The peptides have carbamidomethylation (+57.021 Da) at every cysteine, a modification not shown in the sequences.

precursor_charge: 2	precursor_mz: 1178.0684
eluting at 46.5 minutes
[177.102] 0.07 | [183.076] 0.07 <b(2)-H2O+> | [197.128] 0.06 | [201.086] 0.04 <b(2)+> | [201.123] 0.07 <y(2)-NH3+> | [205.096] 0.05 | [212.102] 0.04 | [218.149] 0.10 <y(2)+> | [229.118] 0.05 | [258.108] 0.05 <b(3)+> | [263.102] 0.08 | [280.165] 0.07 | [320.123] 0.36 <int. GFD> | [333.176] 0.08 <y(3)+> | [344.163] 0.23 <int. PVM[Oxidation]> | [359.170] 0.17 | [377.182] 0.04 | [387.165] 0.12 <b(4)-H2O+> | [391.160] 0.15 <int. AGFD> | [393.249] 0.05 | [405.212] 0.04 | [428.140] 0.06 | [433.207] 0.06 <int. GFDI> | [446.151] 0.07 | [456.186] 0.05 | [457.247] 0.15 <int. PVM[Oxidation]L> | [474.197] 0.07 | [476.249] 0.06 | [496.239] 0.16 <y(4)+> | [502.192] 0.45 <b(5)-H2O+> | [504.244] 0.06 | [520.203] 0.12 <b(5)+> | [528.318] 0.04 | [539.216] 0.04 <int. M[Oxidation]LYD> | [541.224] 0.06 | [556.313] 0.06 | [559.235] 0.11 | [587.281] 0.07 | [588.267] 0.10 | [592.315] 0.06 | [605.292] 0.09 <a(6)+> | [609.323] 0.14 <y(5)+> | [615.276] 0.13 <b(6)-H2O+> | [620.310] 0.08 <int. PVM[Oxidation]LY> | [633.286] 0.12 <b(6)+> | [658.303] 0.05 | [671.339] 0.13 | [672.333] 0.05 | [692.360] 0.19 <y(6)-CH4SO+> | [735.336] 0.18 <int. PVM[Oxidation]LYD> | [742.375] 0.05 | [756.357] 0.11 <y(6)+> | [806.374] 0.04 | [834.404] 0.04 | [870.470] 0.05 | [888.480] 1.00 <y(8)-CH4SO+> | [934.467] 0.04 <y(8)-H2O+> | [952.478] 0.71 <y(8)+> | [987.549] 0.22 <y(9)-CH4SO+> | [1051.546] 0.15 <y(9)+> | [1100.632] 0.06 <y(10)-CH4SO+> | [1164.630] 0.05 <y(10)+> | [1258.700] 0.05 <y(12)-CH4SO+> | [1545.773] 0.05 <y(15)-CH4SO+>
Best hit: EAGFDIIDGDSAIVPVM[Oxidation]LYDAK, probability 0.99
Mods: oxidation on M17
Chemical formula: C105H163N23O36S
Monoisotopic mass: 2354.1352 Da
Intensity explained: 73%
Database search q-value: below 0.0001
From protein: 2-amino-3-ketobutyrate coenzyme A ligase (kbl, A5FM40)
Protein positions: 315-336

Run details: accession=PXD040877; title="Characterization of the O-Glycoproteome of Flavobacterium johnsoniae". Sample: Flavobacterium johnsoniae UW101. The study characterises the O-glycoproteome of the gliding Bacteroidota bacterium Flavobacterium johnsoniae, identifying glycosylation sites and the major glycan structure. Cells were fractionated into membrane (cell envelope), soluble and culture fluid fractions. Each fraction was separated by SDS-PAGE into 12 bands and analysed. Cleaved with trypsin. Instrument = Orbitrap Fusion Lumos.